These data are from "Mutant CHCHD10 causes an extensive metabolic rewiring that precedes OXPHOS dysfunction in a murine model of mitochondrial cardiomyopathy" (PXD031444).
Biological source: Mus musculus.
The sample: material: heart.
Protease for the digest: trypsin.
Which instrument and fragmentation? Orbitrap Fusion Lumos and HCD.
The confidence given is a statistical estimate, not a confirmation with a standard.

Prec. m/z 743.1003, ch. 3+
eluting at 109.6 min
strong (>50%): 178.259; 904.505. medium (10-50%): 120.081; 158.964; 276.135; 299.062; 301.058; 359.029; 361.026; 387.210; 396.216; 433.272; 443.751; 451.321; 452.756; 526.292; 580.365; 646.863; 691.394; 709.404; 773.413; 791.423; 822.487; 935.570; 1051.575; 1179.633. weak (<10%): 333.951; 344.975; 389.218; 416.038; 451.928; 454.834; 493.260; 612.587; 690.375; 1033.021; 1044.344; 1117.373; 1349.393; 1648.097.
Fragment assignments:
y1 +K[TMTpro] 451.32
y2 +E 580.37
y3 +E 709.40
y4 +I 822.49
y5 +L 935.57
b1 +[TMTpro]-Q 433.27
b3 +QE 690.38
b4 +T 791.42
b5 +L 904.51
b6 +F 1051.58
b7 +Q 1179.63
y3-H2O 691.39
b4-H2O 773.41
int(FQ) 276.14
int(LFQ) 389.22
immonium F 120.08
Peptide candidates:
1) [TMTpro]-QQETLFQLLIEEK[TMTpro]: high
Molecular formula: C89[13C]14H169N19[15N]4O30; Calculated monoisotopic mass: 2226.2757 Da; Share of listed intensity explained: 51%; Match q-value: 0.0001; Source protein: Inositol polyphosphate 1-phosphatase (Inpp1, P49442); Protein positions: 24-36; Taxon: Mus musculus